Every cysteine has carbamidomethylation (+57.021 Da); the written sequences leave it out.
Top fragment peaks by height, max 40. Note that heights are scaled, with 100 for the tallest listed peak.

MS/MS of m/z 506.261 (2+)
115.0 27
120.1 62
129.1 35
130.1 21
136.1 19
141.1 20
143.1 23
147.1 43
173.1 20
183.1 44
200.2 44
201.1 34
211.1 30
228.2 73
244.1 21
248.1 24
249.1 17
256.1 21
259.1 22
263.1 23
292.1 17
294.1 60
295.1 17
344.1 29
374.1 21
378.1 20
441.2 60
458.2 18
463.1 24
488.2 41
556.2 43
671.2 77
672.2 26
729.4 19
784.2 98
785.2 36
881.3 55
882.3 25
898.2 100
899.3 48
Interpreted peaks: 147.1 -> y1 +K; 294.1 -> y2 +F; 441.2 -> y3 +F; 556.2 -> y4 +D; 671.2 -> y5 +N[Deamidated]; 784.2 -> y6 +I; 898.2 -> y7 +N; 228.2 -> b2 +IN; 129.1 -> y1-H2O; 211.1 -> b2-NH3; 200.2 -> a2; 120.1 -> immonium F; 672.2 -> y5 iso1; 785.2 -> y6 iso1; 899.3 -> y7 iso1
ID: ININ[Deamidated]DFFK
Probability: 0.99
Could also be: n/a
PTMs: deamidation on N4 | Elemental formula: C48H70N10O14 | Monoisotopic mass: 1010.5073 Da | Matched intensity: 57% | Bonds covered: 7 of 7 | Neutral mass: 1010.507 Da | Stretches of unproven order: none

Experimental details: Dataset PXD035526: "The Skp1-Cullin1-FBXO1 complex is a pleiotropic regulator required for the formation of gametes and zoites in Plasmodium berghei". Source organism: Plasmodium berghei anka. Recorded for this sample: strain: ANKA; extract: anti-HA co-immunoprecipitation. The fragment scans are low resolution (about ±0.5 m/z).